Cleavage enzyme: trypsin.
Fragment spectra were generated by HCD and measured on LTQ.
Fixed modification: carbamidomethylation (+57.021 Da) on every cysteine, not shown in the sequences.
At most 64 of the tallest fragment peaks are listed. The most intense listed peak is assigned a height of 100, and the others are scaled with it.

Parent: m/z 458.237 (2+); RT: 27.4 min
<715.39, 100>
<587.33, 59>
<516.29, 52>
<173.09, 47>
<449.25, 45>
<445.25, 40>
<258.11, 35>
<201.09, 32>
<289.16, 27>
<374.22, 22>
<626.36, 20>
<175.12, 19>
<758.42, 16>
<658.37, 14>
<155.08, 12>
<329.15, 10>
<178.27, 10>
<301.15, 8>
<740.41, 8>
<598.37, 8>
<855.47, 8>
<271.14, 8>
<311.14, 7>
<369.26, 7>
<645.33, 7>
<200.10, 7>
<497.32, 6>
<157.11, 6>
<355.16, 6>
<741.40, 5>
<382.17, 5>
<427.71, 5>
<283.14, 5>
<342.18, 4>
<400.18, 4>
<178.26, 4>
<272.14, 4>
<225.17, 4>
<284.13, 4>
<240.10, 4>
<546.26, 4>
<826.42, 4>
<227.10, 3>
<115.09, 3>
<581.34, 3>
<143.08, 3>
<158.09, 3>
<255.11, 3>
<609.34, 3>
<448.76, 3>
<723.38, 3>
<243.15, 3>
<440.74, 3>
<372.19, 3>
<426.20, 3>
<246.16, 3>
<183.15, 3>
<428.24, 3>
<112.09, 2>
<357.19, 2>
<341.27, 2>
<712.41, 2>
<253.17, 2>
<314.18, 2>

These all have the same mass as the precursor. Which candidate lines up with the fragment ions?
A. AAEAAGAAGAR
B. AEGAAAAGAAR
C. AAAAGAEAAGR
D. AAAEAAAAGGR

Candidate B. Matched b and y ions stand at 5 for A, 12 for B, 4 for C and 3 for D.

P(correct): 99%
Matched peaks: imm R-NH3 112.09, internal AA-CO 115.09, internal AA 143.08, y1-H2O 157.11, y1-NH3 158.09, a2 173.09, y1 175.12, internal GAA 200.10, b2 201.09, b3-H2O 240.10, y2 246.16, b3 258.11, internal GAAA 271.14, a4 301.15, b4-H2O 311.14, b4 329.15, y4-NH3 357.19, a5 372.19, y4 374.22, b5-H2O 382.17, b5 400.18, y5 445.25, y6 516.29, y7 587.33, y8 658.37, y9 715.39, y10-H2O 826.42
Likely interfering peptide: RLVQENR [z=2] - y2 289.16, b3 369.26, b4 497.32, y4 546.26, b5 626.36, y5 645.33, b6 740.41, y6 758.42